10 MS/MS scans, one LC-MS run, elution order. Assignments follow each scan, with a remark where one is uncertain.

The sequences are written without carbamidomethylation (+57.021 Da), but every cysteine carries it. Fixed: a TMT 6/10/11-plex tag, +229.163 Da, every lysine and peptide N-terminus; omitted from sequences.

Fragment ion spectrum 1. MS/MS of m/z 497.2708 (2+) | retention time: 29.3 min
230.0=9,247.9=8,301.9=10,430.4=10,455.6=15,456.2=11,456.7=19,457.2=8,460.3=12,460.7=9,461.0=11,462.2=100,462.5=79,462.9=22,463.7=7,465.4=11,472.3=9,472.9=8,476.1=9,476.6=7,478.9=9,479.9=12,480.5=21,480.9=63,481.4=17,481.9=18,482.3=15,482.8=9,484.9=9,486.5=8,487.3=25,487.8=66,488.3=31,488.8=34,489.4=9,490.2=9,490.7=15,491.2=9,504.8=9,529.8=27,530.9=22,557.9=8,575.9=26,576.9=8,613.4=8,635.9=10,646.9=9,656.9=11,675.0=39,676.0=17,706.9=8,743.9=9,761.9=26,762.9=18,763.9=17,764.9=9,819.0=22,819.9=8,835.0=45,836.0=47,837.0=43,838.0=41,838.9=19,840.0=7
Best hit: GAMSVSGR - 99%
Mods: only the fixed ones; Molecular formula: C37[13C]4H73N12[15N]O13S; Bonds covered: 7 of 7; Protein match: Laminin subunit alpha-5 (LAMA5, O15230); Species: Homo sapiens; Neutral mass: 992.527 Da
Peak labels:
| m/z | ion |
|---|---|
| 461.0 | a3+ |
| 487.8 | precursor-H2O++ |
| 504.8 | y5+ |
| 557.9 | b4-H2O+ |
| 575.9 | b4+ |
| 576.9 | b4+ isotope |
| 635.9 | y6+ |
| 656.9 | b5-H2O+ |
| 675.0 | b5+ |
| 676.0 | b5+ isotope |
| 706.9 | y7+ |
| 761.9 | b6+ |
| 819.0 | b7+ |
| 819.9 | b7+ isotope |

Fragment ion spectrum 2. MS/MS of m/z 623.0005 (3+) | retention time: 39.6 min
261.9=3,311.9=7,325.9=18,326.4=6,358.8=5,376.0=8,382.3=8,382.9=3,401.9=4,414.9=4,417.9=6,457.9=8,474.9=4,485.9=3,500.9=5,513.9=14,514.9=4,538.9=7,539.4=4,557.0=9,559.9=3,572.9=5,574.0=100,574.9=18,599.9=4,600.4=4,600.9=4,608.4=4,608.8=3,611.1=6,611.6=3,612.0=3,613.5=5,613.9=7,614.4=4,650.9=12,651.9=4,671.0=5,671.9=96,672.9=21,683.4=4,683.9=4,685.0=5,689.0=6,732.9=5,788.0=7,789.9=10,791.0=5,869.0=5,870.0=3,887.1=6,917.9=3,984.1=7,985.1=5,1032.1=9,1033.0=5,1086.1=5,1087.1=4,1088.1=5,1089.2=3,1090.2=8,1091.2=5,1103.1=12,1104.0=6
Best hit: GQVHIANQCEVGGLR - 95%
Mods: only the fixed ones; Molecular formula: C75[13C]4H132N25[15N]O24S; Bonds covered: 9 of 14; Protein match: Chordin (CHRD, Q9H2X0); Species: Homo sapiens; Neutral mass: 1865.980 Da
Peak labels:
| m/z | ion |
|---|---|
| 325.9 | b4++ |
| 382.3 | b5++ |
| 401.9 | y4+ |
| 414.9 | b2+ |
| 474.9 | b7++ |
| 485.9 | a3+ |
| 500.9 | y5+ |
| 513.9 | b3+ |
| 514.9 | b3+ isotope |
| 538.9 | b8++ |
| 650.9 | b4+ |
| 651.9 | b4+ isotope |
| 789.9 | y7+ |
| 791.0 | y7+ isotope |
| 1032.1 | y9+ |
| 1033.0 | y9+ isotope |
| 1103.1 | y10+ |
| 1104.0 | y10+ isotope |

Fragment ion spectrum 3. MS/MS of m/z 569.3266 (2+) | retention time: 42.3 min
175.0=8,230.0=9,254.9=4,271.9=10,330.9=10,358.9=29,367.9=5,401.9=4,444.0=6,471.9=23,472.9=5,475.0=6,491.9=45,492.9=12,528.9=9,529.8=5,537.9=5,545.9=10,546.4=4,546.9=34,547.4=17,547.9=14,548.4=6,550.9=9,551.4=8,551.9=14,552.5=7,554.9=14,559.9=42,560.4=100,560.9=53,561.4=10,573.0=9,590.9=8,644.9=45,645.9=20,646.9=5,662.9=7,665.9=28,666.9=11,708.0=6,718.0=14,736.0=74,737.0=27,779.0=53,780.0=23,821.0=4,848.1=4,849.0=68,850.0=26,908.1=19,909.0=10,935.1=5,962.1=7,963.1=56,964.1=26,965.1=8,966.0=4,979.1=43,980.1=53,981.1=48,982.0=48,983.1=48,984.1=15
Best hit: EITYINR - 90%
Mods: only the fixed ones; Molecular formula: C48[13C]4H85N12[15N]O15; Bonds covered: 6 of 6; Protein match: Secreted frizzled-related protein 2 (SFRP2, Q96HF1); Species: Homo sapiens; Neutral mass: 1136.639 Da
Peak labels:
| m/z | ion |
|---|---|
| 175.0 | y1+ |
| 330.9 | a1+ |
| 358.9 | b1+ |
| 401.9 | y3+ |
| 444.0 | a2+ |
| 471.9 | b2+ |
| 472.9 | b2+ isotope |
| 554.9 | b3-H2O+ |
| 559.9 | precursor-H2O++ |
| 560.9 | precursor-NH3++ |
| 573.0 | b3+ |
| 665.9 | y5+ |
| 666.9 | y5+ isotope |
| 708.0 | a4+ |
| 718.0 | b4-H2O+ |
| 736.0 | b4+ |
| 737.0 | b4+ isotope |
| 779.0 | y6+ |
| 780.0 | y6+ isotope |
| 821.0 | a5+ |
| 849.0 | b5+ |
| 850.0 | b5+ isotope |
| 935.1 | a6+ |
| 963.1 | b6+ |
| 964.1 | b6+ isotope |

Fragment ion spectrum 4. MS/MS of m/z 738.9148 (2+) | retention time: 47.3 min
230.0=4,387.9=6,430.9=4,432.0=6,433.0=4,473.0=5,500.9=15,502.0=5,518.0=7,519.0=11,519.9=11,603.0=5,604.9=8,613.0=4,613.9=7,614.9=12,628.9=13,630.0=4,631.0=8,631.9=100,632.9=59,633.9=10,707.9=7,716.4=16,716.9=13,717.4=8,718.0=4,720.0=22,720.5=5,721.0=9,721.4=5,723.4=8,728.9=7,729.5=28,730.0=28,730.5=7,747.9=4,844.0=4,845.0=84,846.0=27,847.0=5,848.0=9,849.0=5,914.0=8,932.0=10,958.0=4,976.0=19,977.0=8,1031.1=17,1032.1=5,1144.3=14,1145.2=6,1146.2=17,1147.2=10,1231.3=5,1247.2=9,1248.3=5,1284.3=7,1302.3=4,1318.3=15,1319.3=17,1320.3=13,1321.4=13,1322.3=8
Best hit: TGIQTDSVLSAR - 99%
Mods: only the fixed ones; Molecular formula: C59[13C]4H110N17[15N]O22; Bonds covered: 10 of 11; Protein match: Extracellular matrix organizing protein FRAS1 (FRAS1, Q86XX4); Species: Homo sapiens; Neutral mass: 1475.815 Da
Peak labels:
| m/z | ion |
|---|---|
| 387.9 | b2+ |
| 473.0 | a3+ |
| 500.9 | b3+ |
| 502.0 | b3+ isotope |
| 613.9 | y6-H2O+ |
| 614.9 | y6-NH3+ |
| 628.9 | b4+ |
| 630.0 | b4+ isotope |
| 631.9 | y6+ |
| 728.9 | y7-H2O+ |
| 729.5 | precursor-H2O++ |
| 845.0 | b6+ |
| 846.0 | b6+ isotope |
| 848.0 | y8+ |
| 849.0 | y8+ isotope |
| 914.0 | b7-H2O+ |
| 932.0 | b7+ |
| 958.0 | y9-H2O+ |
| 976.0 | y9+ |
| 977.0 | y9+ isotope |
| 1031.1 | b8+ |
| 1032.1 | b8+ isotope |
| 1144.3 | b9+ |
| 1145.2 | b9+ isotope |
| 1146.2 | y11+ |
| 1147.2 | y11+ isotope |
| 1231.3 | b10+ |
| 1284.3 | b11-H2O+ |
| 1302.3 | b11+ |

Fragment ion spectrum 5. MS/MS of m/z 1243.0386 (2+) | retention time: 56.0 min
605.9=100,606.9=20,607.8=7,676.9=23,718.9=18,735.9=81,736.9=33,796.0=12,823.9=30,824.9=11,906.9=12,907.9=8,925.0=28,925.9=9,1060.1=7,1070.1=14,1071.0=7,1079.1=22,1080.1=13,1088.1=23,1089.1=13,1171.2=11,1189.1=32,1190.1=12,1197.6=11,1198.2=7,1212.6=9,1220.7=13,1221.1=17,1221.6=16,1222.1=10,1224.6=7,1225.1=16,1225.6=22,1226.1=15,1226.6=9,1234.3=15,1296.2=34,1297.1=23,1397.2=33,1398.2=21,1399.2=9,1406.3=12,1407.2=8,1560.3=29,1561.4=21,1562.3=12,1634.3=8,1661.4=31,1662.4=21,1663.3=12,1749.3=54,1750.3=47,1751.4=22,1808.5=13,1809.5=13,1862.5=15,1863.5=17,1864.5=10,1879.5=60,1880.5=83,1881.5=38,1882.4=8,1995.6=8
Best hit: TCDAFTYTGCGGNDNNFVSR - 99%
Mods: only the fixed ones; Molecular formula: C100[13C]4H154N29[15N]O37S2; Bonds covered: 9 of 19; Protein match: Tissue factor pathway inhibitor 2 (TFPI2, P48307); Species: Homo sapiens; Neutral mass: 2484.063 Da
Peak labels:
| m/z | ion |
|---|---|
| 605.9 | b3+ |
| 606.9 | b3+ isotope |
| 676.9 | b4+ |
| 718.9 | y6-NH3+ |
| 735.9 | y6+ |
| 736.9 | y6+ isotope |
| 796.0 | a5+ |
| 823.9 | b5+ |
| 824.9 | b5+ isotope |
| 906.9 | b6-H2O+ |
| 907.9 | b6-H2O+ isotope |
| 925.0 | b6+ |
| 925.9 | b6+ isotope |
| 1060.1 | a7+ |
| 1070.1 | b7-H2O+ |
| 1071.0 | b7-H2O+ isotope |
| 1079.1 | y10+ |
| 1080.1 | y10+ isotope |
| 1088.1 | b7+ |
| 1089.1 | b7+ isotope |
| 1171.2 | b8-H2O+ |
| 1189.1 | b8+ |
| 1190.1 | b8+ isotope |
| 1221.1 | y11-H2O+ |
| 1296.2 | y12+ |
| 1297.1 | y12+ isotope |
| 1397.2 | y13+ |
| 1398.2 | y13+ isotope |
| 1406.3 | b10+ |
| 1407.2 | b10+ isotope |
| 1560.3 | y14+ |
| 1561.4 | y14+ isotope |
| 1634.3 | b13+ |
| 1661.4 | y15+ |
| 1662.4 | y15+ isotope |
| 1749.3 | b14+ |
| 1750.3 | b14+ isotope |
| 1808.5 | y16+ |
| 1809.5 | y16+ isotope |
| 1862.5 | y17-NH3+ |
| 1863.5 | y17-NH3+ isotope |
| 1879.5 | y17+ |
| 1880.5 | y17+ isotope |

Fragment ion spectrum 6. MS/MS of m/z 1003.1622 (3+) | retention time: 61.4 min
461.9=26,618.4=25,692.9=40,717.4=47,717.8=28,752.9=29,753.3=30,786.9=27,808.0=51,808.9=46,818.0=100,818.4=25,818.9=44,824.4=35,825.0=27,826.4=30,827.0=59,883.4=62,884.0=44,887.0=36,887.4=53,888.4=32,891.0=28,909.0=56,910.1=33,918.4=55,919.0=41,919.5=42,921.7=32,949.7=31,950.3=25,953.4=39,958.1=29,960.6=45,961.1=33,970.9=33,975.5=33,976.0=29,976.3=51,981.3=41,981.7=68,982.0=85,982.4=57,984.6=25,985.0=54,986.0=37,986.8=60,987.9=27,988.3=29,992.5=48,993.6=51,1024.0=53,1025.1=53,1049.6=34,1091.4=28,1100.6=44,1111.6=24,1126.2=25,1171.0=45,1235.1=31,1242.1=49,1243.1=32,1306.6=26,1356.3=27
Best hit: DQLEAHIQAAQAM(+15.99)LAM(+15.99)DTDETSK - 99%
Mods: oxidation on M13 and oxidation on M16; Molecular formula: C119[13C]8H209N31[15N]2O46S2; Bonds covered: 12 of 22; Protein match: Laminin subunit alpha-5 (LAMA5, O15230); Species: Homo sapiens; Neutral mass: 3006.465 Da
Peak labels:
| m/z | ion |
|---|---|
| 461.9 | b6++ |
| 618.4 | b9++ |
| 692.9 | y4+ |
| 717.8 | b11++ |
| 753.3 | b12++ |
| 786.9 | y12++ |
| 808.0 | y5+ |
| 827.0 | b13++ |
| 883.4 | b14++ |
| 887.0 | y14++ |
| 891.0 | y6-H2O+ |
| 909.0 | y6+ |
| 910.1 | y6+ isotope |
| 919.0 | b15++ |
| 992.5 | b16++ |
| 1049.6 | b17++ |
| 1091.4 | b18-H2O++ |
| 1100.6 | b18++ |
| 1111.6 | y18++ |
| 1171.0 | y8+ |
| 1242.1 | y9+ |
| 1243.1 | y9+ isotope |

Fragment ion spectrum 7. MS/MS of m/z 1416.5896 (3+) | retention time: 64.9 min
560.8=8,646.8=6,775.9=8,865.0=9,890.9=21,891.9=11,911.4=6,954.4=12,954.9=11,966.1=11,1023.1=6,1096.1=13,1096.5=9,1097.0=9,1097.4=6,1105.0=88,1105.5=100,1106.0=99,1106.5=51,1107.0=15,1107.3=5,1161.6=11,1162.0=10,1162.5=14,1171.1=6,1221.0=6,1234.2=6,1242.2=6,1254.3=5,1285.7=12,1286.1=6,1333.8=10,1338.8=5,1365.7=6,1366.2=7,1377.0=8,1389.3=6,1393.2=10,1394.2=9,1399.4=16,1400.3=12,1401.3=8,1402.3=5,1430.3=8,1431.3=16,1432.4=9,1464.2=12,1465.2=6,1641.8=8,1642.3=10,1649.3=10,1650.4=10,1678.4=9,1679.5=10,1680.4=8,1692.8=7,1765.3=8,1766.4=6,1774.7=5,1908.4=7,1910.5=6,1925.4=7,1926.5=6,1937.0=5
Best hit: AQCIYTGGSSYTCSCLPGFSGDGQACQDVDECQPSR - 90%
Mods: only the fixed ones; Molecular formula: C169[13C]4H264N49[15N]O65S5; Bonds covered: 16 of 35; Protein match: Nidogen-1 (NID1, P14543); Species: Homo sapiens; Neutral mass: 4246.747 Da
Peak labels:
| m/z | ion |
|---|---|
| 775.9 | y6+ |
| 865.0 | b5+ |
| 890.9 | y7+ |
| 891.9 | y7+ isotope |
| 954.9 | y17++ |
| 966.1 | b6+ |
| 1023.1 | b7+ |
| 1105.0 | y9+ |
| 1105.5 | y20++ |
| 1162.0 | y21++ |
| 1254.3 | b10+ |
| 1285.7 | y23++ |
| 1365.7 | y24++ |
| 1389.3 | a11+ |
| 1393.2 | y11+ |
| 1394.2 | y11+ isotope |
| 1399.4 | b11-H2O+ |
| 1400.3 | b11-H2O+ isotope |
| 1464.2 | y12+ |
| 1465.2 | y12+ isotope |
| 1641.8 | y30++ |
| 1649.3 | y14+ |
| 1650.4 | y14+ isotope |
| 1678.4 | b13+ |
| 1679.5 | b29++ |
| 1765.3 | b14+ |
| 1766.4 | b14+ isotope |
| 1925.4 | b15+ |
| 1926.5 | b15+ isotope |

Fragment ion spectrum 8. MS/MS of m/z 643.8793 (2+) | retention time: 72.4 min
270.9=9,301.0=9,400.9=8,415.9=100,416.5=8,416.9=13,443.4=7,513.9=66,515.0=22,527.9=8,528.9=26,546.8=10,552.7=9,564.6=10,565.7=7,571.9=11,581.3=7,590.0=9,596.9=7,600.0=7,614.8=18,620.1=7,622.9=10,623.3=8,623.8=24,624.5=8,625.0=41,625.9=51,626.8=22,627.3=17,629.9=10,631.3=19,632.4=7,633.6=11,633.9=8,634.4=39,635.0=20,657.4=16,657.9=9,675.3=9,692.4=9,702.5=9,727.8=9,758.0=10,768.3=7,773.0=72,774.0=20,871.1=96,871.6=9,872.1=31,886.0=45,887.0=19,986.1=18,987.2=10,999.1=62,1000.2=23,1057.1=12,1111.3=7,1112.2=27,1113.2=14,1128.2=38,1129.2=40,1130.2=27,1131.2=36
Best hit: unidentified
Neutral mass: 1285.744 Da

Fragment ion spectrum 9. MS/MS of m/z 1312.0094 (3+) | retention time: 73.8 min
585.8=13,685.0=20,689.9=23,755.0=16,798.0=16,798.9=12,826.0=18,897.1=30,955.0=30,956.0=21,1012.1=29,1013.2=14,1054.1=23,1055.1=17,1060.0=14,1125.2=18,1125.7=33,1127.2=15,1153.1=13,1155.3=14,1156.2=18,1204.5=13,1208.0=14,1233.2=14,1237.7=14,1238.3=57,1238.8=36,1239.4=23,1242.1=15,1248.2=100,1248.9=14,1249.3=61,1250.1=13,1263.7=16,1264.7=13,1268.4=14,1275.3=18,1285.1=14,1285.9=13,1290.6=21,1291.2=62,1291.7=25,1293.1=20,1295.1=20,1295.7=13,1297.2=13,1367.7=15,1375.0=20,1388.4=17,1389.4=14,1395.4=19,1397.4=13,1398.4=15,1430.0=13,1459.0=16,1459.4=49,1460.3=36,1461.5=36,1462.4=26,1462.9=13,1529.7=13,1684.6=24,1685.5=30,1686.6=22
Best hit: QVEVIVDTGAM(+15.99)APGAPQVQAEEAELTVEAGHTATLR - 90%
Mods: oxidation on M11; Molecular formula: C165[13C]4H278N45[15N]O59S; Bonds covered: 15 of 35; Protein match: Basement membrane-specific heparan sulfate proteoglycan core protein (HSPG2, P98160); Species: Homo sapiens; Neutral mass: 3933.006 Da
Peak labels:
| m/z | ion |
|---|---|
| 685.0 | b4+ |
| 755.0 | y7+ |
| 798.0 | b5+ |
| 826.0 | y8+ |
| 897.1 | b6+ |
| 955.0 | y9+ |
| 956.0 | y9+ isotope |
| 1012.1 | b7+ |
| 1013.2 | b7+ isotope |
| 1054.1 | y10+ |
| 1055.1 | y10+ isotope |
| 1125.7 | y21++ |
| 1155.3 | y11+ |
| 1233.2 | b22++ |
| 1238.3 | y24++ |
| 1268.4 | y12+ |
| 1388.4 | b11+ |
| 1389.4 | b11+ isotope |
| 1397.4 | y13+ |
| 1459.4 | b12+ |
| 1460.3 | b12+ isotope |
| 1461.5 | y29++ |
| 1684.6 | b15+ |
| 1685.5 | b15+ isotope |

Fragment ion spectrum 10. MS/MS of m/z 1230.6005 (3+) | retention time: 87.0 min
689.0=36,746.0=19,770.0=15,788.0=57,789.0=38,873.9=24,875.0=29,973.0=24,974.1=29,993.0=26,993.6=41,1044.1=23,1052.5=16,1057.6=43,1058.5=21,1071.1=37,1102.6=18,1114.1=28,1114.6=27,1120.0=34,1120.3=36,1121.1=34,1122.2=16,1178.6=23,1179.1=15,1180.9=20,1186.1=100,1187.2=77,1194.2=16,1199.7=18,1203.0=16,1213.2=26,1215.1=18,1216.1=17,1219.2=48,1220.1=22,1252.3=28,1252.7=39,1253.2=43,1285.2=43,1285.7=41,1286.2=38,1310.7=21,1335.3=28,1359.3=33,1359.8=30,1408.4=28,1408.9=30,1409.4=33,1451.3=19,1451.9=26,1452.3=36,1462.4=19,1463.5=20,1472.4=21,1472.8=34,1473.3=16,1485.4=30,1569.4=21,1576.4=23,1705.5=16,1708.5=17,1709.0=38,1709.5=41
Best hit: LVCSVPGEDGIETHFDELQDVFVQQTQDVR - 99%
Mods: only the fixed ones; Molecular formula: C157[13C]4H250N41[15N]O55S; Bonds covered: 16 of 29; Protein match: Semaphorin-3F (SEMA3F, Q13275); Species: Homo sapiens; Neutral mass: 3688.780 Da
Peak labels:
| m/z | ion |
|---|---|
| 689.0 | b4+ |
| 746.0 | y6+ |
| 770.0 | b5-H2O+ |
| 788.0 | b5+ |
| 873.9 | y7+ |
| 973.0 | y8+ |
| 993.6 | b16++ |
| 1052.5 | y17++ |
| 1057.6 | b17++ |
| 1071.1 | b8+ |
| 1102.6 | y18++ |
| 1114.1 | b18++ |
| 1120.3 | y9+ |
| 1178.6 | b19++ |
| 1186.1 | b9+ |
| 1187.2 | b9+ isotope |
| 1219.2 | y10+ |
| 1220.1 | y10+ isotope |
| 1252.7 | y21++ |
| 1285.2 | b21++ |
| 1359.3 | b22++ |
| 1408.9 | b23++ |
| 1451.9 | y25++ |
| 1462.4 | y12+ |
| 1463.5 | b24-H2O++ |
| 1472.8 | b24++ |
| 1485.4 | b12+ |
| 1705.5 | b14-H2O+ |
| 1709.0 | b28++ |

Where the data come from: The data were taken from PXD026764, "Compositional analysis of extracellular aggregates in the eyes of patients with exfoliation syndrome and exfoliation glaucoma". The sample comes from Homo sapiens. Enzymatic digestion was performed using trypsin. Instrument: Orbitrap Fusion, CID. Fragment m/z values are accurate only to about 0.5.